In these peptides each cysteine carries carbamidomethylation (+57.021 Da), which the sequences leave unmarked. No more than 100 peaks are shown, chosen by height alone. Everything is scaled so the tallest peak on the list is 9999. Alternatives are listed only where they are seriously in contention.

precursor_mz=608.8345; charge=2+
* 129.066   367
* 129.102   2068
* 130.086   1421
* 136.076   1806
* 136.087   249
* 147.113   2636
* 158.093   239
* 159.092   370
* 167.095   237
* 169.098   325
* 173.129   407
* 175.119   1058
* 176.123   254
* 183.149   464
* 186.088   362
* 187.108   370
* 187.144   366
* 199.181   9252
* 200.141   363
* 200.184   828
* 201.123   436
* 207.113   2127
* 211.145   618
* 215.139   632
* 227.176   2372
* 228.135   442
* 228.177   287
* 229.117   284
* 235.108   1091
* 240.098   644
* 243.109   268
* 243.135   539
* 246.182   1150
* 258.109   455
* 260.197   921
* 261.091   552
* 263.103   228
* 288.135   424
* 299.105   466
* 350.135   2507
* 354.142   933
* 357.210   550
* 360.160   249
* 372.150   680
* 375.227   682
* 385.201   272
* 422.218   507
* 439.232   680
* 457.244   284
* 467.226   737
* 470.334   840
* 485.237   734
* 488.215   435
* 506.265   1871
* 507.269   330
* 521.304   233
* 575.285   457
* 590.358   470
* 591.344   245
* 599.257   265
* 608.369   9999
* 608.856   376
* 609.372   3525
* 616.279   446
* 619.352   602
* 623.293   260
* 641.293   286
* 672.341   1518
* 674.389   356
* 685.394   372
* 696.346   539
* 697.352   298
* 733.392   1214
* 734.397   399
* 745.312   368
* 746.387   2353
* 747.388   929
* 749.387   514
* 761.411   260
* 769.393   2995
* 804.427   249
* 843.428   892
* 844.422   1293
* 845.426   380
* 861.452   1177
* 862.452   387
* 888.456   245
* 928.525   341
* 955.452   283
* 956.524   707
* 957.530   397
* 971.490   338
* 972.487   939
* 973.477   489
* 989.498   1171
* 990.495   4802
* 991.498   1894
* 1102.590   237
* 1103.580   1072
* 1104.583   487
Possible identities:
  IIEQNIMEVK	high, 99%
Mass error: +0.9 ppm
Matched intensity: 48%
Cleavages seen: 9 of 9
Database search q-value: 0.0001
Measured neutral mass: 1215.654 Da
Assigned peaks:
  147.113 y1
  246.182 y2
  375.227 y3
  506.265 y4
  619.352 y5
  733.392 y6
  861.452 y7
  990.495 y8
  1103.580 y9
  227.176 b2
  971.490 b8
  129.102 y1-H2O
  130.086 y1-NH3
  357.210 y3-H2O
  844.422 y7-NH3
  972.487 y8-H2O
  973.477 y8-NH3
  199.181 a2
  200.141 internal NI-CO
  201.123 internal EV-CO
  215.139 internal IE-CO
  228.135 internal NI
  229.117 internal EV
  240.098 internal EQ-H2O
  243.109 internal QN
  243.135 internal IE
  258.109 internal EQ
  261.091 internal ME
  354.142 internal EQN-H2O
  360.160 internal MEV
  372.150 internal EQN
  485.237 internal IEQN
  488.215 internal NIME
  200.184 a2 isotope
  228.177 b2 isotope
  507.269 y4 isotope
  734.397 y6 isotope
  845.426 y7-NH3 isotope
  862.452 y7 isotope
  991.498 y8 isotope
  1104.583 y9 isotope
Likely interfering peptide: SFDVPPPAMEK, charge 2, m/z 609.30; its peaks: b2 235.108, b3 350.135, y5 575.285, y6 672.341, y7 769.393

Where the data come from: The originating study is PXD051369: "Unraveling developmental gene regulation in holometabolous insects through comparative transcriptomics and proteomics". Organism: Bombyx mori. Conditions of this sample: material: whole animal; time: egg, freshly laid (white); stage: egg. Protein digestion was performed with trypsin. Mass spectrometer: Orbitrap Exploris 480. Fragmentation method: HCD.